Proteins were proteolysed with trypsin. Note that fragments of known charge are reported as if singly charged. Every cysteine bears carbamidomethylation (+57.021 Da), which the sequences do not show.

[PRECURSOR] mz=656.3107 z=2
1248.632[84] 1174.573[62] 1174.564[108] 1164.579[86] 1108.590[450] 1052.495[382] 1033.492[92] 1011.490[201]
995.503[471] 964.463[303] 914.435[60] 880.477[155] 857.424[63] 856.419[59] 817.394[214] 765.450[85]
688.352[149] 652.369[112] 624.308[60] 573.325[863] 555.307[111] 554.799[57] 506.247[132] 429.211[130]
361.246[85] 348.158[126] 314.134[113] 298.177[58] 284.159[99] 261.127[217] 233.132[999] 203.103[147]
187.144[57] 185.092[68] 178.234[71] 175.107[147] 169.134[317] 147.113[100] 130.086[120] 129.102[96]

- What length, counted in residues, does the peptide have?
  Residues: 11.

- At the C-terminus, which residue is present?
  Lysine (K)

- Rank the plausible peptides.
  M[+15.9949]ISFEDPDTIK (prob. 99%)

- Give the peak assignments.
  [(147.11, "y(1) +K"), (361.25, "y(3) +TI"), (573.33, "y(5) +PD"), (688.35, "y(6) +D"), (817.39, "y(7) +E"), (964.46, "y(8) +F"), (1164.58, "y(10) +IS"), (261.13, "b(2) +M[+15.9949]I"), (348.16, "b(3) +S"), (129.10, "y(1)-18"), (130.09, "y(1)-17"), (1033.49, "y(9)-18"), (284.16, "b(3)-64"), (233.13, "a(2)"), (624.31, "parent-64^2"), (314.13, "internal-PDT")]

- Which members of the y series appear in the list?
  y1, y3, y5, y6, y7, y8 and y10.

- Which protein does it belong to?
  Aminopeptidase (LOC113501529, A0A7E5WDK4, Trichoplusia ni), residues 750 to 760.